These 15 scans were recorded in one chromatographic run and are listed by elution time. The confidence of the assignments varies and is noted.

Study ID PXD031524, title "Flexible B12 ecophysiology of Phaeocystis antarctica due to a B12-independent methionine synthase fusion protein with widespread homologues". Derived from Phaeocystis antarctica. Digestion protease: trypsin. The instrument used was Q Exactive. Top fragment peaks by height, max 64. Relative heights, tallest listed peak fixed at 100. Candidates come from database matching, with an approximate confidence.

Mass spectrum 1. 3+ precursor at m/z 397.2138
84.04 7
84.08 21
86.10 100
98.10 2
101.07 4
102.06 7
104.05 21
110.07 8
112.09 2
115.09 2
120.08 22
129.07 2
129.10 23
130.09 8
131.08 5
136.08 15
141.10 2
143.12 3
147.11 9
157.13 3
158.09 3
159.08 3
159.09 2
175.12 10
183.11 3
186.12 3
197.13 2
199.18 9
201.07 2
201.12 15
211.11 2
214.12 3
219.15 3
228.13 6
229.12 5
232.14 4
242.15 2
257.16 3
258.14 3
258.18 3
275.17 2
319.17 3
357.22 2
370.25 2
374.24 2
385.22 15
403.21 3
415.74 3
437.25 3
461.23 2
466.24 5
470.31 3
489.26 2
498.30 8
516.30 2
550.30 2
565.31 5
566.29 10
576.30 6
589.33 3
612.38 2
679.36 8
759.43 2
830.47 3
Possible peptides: {"TAADAAAKEAAAK at M+1": 0.75}
Assignments:
mz,ion
129.10,y1-H2O
84.08,imm K-NH3
201.12,y2-NH3
147.11,y1
130.09,y1-NH3
84.04,imm E-H2O
102.06,imm E
415.74,y9 2+
830.47,y9
759.43,y8
489.26,y5

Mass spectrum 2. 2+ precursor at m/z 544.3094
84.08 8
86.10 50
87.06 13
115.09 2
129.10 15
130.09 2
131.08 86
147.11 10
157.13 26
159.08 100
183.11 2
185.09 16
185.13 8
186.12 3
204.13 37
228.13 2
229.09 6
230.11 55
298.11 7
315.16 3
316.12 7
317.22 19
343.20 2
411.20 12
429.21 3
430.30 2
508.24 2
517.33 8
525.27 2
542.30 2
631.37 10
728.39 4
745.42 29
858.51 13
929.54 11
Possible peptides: {"SAAE[+14.0157]KGAAAVAK": 0.20, "SAAEK[+14.0157]GAAAVAK": 0.20}
Too few site-determining ions to place the modification firmly.
Assignments, taking the likeliest candidate:
mz,ion
159.08,b2
131.08,a2
230.11,b3
317.22,y3
129.10,y1-H2O
858.51,y9
929.54,y10
147.11,y1
84.08,imm K-NH3
186.12,int KG
315.16,b7 2+
130.09,y1-NH3
343.20,int AE[+14.0157]K

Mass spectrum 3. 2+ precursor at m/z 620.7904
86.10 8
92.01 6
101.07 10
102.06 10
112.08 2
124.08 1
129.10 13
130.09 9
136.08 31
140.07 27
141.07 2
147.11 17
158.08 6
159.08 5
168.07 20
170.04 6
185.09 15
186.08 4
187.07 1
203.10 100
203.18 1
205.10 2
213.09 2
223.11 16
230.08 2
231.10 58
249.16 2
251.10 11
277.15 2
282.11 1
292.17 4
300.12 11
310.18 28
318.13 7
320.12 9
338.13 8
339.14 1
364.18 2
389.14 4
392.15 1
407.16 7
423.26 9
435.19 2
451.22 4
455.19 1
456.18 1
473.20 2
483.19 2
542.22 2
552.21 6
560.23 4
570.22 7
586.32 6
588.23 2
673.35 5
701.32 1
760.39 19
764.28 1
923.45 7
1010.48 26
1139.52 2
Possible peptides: {"TESM[+15.9949]AQETVTK": 0.70}
Assignments:
mz,ion
203.10,a2
231.10,b2
1010.48,y9
147.11,y1
129.10,y1-H2O
300.12,b3-H2O
101.07,imm Q
102.06,imm E
130.09,y1-NH3
318.13,b3
923.45,y8
213.09,b2-H2O
1139.52,y10

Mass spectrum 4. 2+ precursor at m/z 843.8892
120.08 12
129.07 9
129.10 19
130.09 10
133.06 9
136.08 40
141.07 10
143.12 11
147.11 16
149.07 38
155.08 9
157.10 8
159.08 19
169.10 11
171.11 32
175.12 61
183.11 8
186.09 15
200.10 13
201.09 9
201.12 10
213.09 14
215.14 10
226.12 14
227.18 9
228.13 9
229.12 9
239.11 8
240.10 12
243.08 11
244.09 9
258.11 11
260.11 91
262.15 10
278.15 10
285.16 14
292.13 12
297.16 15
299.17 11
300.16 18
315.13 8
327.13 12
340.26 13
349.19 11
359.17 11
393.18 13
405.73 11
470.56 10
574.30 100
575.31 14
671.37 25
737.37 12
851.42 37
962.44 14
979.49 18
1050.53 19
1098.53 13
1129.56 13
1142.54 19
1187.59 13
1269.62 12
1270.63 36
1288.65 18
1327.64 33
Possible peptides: {"MQVGQYQNYPQAMK at M+1": 0.90}
Assignments:
mz,ion
574.30,y5
260.11,b2
136.08,imm Y
851.42,y7
129.10,y1-H2O
1142.54,y9
979.49,y8
147.11,y1
297.16,int PQA
962.44,y8-NH3
285.16,int QVG
737.37,y6
349.19,y3
359.17,b3
243.08,b2-NH3
278.15,y2
130.09,y1-NH3

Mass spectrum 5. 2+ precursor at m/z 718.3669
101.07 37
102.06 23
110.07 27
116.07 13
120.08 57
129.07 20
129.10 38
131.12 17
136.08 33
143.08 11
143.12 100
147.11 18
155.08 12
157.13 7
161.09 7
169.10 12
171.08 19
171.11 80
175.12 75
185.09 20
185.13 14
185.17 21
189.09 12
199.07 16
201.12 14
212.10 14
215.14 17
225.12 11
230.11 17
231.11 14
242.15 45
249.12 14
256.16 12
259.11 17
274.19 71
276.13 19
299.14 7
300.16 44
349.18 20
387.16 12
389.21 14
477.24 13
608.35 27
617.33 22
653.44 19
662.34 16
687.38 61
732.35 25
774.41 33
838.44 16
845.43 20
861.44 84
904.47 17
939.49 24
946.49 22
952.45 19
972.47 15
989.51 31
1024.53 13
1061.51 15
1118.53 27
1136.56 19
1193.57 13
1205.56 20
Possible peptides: none found

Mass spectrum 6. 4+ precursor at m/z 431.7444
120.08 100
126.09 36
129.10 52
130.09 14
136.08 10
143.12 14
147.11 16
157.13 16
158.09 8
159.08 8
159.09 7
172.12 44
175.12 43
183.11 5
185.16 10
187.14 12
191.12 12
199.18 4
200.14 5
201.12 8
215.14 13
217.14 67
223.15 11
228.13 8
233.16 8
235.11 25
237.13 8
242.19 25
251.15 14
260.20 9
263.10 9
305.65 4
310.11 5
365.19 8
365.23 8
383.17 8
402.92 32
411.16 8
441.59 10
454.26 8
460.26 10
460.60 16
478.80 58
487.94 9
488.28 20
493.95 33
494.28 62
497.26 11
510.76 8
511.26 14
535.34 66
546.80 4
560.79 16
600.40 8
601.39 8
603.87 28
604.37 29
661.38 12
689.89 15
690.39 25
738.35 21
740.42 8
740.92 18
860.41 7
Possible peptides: {"MITGDHLNIAK[+42.0470]ELAR": 0.85}
Assignments:
mz,ion
217.14,a2
535.34,y9 2+
478.80,y8 2+
175.12,y1
493.95,y13 3+
402.92,y10 3+
604.37,y10 2+ M+1
603.87,y10 2+
690.39,y12 2+ M+1
488.28,y4
460.60,y12 3+ M+1
689.89,y12 2+
661.38,y11 2+
460.26,y12 3+
158.09,y1-NH3
365.23,y6 2+
411.16,int TGDH
365.19,int HLN
740.42,y13 2+
310.11,int GDH

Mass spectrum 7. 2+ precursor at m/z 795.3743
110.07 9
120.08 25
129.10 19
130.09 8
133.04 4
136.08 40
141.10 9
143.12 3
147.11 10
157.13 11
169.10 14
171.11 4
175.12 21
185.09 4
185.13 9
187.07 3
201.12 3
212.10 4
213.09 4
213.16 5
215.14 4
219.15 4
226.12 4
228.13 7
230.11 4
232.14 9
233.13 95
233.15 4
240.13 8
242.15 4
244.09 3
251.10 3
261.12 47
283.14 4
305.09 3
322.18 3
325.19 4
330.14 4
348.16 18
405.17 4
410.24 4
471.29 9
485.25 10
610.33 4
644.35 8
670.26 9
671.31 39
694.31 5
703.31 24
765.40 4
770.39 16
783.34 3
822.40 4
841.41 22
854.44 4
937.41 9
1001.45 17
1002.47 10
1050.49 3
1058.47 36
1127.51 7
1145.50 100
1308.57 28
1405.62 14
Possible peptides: {"LAPYSGC[+57.0215]AVGEYFR": 0.99}
Assignments:
mz,ion
1145.50,y10
233.13,int PY-CO
261.12,int PY
136.08,imm Y
671.31,y5
1058.47,y9
1308.57,y11
120.08,imm F
703.31,y12 2+
841.41,y7
175.12,y1
348.16,int PYS
1001.45,y8
770.39,y6
1405.62,y12
169.10,int AP
157.13,a2
485.25,y3
141.10,int AP-CO
185.13,b2
228.13,int AVG
694.31,y12-H2O 2+
171.11,int AV
405.17,int PYSG
330.14,int PYS-H2O
133.04,imm C(cam)
322.18,y2
305.09,int SGC[+57.0215]
143.12,int AV-CO
187.07,int GE
251.10,int YS

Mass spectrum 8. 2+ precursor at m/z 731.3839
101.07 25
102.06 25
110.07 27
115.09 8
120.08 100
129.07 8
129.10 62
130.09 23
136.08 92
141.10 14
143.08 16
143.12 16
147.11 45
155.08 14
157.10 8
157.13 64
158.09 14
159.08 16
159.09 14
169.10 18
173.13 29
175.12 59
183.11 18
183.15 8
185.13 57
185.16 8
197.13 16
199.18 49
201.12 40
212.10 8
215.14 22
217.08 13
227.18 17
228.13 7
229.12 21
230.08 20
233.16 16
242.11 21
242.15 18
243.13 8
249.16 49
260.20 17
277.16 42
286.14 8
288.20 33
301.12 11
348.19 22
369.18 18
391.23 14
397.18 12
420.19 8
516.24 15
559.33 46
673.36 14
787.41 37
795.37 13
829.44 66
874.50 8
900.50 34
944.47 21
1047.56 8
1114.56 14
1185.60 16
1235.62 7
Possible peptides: {"IADNFLNNPAMLK at M+1": 0.99}
Assignments:
mz,ion
120.08,imm F
157.13,a2
129.10,y1-H2O
185.13,b2
559.33,y5
147.11,y1
787.41,y7
900.50,y8
130.09,y1-NH3
260.20,y2
391.23,y3
673.36,y6
397.18,b4-NH3
1047.56,y9

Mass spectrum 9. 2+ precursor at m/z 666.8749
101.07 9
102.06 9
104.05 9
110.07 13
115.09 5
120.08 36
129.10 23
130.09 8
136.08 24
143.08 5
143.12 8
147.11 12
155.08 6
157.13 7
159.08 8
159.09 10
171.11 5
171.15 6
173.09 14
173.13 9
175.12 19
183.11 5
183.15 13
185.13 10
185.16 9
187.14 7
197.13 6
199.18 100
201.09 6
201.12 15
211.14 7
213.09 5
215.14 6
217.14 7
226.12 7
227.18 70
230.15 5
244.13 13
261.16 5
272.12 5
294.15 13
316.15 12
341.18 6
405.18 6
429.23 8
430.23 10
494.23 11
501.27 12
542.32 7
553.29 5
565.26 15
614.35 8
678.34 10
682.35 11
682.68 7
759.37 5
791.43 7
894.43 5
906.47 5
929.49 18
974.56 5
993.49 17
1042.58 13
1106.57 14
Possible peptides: {"ILISDLLAAEM[+15.9949]K": 0.99}
Assignments:
mz,ion
199.18,a2
227.18,b2
129.10,y1-H2O
929.49,y9-CH4SO
993.49,y9
565.26,y5
1106.57,y10
1042.58,y10-CH4SO
294.15,y2
316.15,int ISD
501.27,y5-CH4SO
147.11,y1
494.23,y4
430.23,y4-CH4SO
678.34,y6
102.06,imm E
104.05,imm M
614.35,y6-CH4SO
130.09,y1-NH3
429.23,int LISD
791.43,y7
542.32,b5
405.18,y3-H2O
906.47,y8
272.12,int AAE
230.15,y2-CH4SO

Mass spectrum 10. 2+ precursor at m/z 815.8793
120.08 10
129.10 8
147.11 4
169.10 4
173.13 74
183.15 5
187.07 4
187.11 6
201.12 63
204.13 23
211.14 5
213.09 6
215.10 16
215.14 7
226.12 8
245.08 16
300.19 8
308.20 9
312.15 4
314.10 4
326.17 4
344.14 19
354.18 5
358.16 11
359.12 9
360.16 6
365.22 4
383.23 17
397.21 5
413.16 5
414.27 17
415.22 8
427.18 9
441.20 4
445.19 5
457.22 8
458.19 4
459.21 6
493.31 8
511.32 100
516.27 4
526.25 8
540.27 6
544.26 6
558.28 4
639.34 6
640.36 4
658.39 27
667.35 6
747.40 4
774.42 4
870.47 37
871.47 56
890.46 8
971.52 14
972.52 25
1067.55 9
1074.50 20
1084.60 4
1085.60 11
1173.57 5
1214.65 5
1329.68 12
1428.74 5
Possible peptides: {"DAGDVVPDDW[+15.9949]LWAR": 0.20, "DAGDVVPDDWLW[+15.9949]AR": 0.20}
Too few site-determining ions to place the modification firmly.
Assignments, taking the likeliest candidate:
mz,ion
1074.50,y8
359.12,b4
1173.57,y9
458.19,b5
747.40,y5
187.07,b2

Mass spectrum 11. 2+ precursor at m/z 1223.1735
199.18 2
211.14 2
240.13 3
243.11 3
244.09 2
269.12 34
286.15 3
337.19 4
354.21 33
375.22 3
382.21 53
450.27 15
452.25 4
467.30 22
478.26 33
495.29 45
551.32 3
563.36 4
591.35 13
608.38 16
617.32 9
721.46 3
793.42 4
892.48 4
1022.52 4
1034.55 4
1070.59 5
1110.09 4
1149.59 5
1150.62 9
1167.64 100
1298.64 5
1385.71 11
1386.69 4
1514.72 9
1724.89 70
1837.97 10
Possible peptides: {"LIPGNILPLESMPPGTVVNQVEK": 0.90}
Assignments:
mz,ion
1167.64,y11
1724.89,y16
382.21,int IPGN
495.29,b5
269.12,int PGN
478.26,b5-NH3
467.30,a5
608.38,b6
591.35,b6-NH3
1385.71,y13
1837.97,y17
617.32,y5
1150.62,y11-NH3
1070.59,y10
1110.09,y21 2+
452.25,int PPGTV
375.22,y3
721.46,b7
551.32,int PPGTVV
243.11,int NQ
199.18,a2
211.14,int IP

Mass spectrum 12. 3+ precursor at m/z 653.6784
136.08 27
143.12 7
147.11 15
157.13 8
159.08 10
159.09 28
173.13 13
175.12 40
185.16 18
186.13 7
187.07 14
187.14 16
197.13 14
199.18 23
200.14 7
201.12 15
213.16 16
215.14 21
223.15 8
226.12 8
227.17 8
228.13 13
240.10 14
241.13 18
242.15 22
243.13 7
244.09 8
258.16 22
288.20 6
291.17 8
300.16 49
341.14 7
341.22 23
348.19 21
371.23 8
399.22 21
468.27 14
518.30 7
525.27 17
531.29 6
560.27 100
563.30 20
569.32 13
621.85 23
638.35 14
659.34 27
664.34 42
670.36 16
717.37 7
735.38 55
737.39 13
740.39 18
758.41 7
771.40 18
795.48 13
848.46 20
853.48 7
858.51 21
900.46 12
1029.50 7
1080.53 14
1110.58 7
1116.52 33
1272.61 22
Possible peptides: {"SKPQDAIIEQIATGSMLR at M+1": 0.60, "SKPQDAIIEQ[+0.9840]IATGSMLR": 0.30}
The extra dalton could be deamidation or an isotope peak.
Assignments, taking the likeliest candidate:
mz,ion
735.38,y7
664.34,y6
175.12,y1
848.46,y8
563.30,y5
740.39,b7
717.37,y7-H2O
1110.58,b10
853.48,b8
288.20,y2

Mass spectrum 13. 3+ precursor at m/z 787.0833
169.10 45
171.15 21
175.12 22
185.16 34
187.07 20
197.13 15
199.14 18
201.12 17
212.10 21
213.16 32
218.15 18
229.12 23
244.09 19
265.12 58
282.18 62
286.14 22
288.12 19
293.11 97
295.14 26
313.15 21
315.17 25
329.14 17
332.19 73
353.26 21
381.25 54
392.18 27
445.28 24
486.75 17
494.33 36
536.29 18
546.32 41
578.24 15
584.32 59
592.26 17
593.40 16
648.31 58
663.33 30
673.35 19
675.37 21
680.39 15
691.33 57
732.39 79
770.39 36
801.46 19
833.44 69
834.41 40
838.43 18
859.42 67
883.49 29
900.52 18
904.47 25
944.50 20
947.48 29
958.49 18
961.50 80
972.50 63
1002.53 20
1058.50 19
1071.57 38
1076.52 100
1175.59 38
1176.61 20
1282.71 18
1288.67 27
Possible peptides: none found

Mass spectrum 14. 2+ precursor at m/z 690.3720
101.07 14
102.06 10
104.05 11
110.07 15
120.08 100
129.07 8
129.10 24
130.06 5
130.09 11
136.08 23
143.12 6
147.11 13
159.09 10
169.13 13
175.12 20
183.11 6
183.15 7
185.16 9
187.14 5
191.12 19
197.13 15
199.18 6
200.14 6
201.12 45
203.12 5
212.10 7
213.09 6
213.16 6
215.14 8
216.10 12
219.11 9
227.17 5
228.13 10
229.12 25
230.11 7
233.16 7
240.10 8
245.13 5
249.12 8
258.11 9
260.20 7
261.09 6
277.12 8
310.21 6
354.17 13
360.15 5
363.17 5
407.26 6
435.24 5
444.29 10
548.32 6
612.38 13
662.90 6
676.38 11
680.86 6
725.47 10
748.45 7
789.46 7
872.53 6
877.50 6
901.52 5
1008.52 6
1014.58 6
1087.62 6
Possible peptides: {"QELMEIVEFLK at M+1": 0.90}
Assignments:
mz,ion
120.08,imm F
129.10,y1-H2O
101.07,a1
147.11,y1
354.17,b3-NH3
130.09,y1-NH3
104.05,imm M
102.06,imm E
258.11,b2
240.10,b2-H2O
230.11,a2
260.20,y2
748.45,y6
407.26,y3
680.86,p-H2O 2+
877.50,y7

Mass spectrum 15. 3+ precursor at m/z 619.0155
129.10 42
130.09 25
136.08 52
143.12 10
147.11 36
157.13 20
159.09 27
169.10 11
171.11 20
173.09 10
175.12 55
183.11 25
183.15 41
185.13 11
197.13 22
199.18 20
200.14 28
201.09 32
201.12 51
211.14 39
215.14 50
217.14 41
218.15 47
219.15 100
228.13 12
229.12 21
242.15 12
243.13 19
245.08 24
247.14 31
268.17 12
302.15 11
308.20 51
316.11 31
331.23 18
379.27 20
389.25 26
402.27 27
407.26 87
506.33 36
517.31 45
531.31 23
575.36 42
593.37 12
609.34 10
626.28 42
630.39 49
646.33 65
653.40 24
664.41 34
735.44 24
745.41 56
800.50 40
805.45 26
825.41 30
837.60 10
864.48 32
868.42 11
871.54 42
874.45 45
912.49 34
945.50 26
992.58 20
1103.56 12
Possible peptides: {"ELPIGENDLAGLLQTIR at M+3": 0.99}
Assignments:
mz,ion
175.12,y1
215.14,a2
630.39,y5
517.31,y4
871.54,y8
800.50,y7
805.45,y15 2+
389.25,y3
243.13,b2